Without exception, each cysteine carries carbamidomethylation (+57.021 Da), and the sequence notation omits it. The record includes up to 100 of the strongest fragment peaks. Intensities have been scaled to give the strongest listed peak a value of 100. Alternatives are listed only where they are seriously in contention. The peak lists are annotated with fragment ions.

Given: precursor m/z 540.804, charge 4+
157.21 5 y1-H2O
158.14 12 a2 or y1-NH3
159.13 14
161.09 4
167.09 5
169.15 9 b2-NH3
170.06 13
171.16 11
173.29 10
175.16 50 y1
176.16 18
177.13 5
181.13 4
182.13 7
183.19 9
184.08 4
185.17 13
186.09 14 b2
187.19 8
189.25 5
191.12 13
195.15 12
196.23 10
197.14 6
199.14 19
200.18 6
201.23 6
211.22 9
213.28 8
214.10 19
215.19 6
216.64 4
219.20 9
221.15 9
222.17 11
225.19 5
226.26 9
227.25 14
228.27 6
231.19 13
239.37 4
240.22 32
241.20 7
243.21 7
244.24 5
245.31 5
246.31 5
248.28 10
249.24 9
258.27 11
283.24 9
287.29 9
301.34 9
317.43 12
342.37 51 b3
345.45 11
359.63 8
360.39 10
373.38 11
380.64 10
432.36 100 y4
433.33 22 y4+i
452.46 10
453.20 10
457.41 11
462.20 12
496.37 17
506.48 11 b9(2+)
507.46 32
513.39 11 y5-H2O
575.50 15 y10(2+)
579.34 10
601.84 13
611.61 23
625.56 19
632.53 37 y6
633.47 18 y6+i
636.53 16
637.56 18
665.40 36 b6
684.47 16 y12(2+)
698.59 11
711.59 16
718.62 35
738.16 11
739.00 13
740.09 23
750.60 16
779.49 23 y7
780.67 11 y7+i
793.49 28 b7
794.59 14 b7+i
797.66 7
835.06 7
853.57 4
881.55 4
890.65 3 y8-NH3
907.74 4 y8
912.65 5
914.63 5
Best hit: NARPPEKFALEKFTVSAVR [99%]
Calculated mass: 2159.1851 Da; Intensity explained: 36%; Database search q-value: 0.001; Neutral mass: 2159.187 Da

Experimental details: The sample originates from Gallus gallus. Digestion was done with trypsin. The spectra were recorded on LTQ Orbitrap Velos. Expect fragment mass errors of up to 0.5 m/z.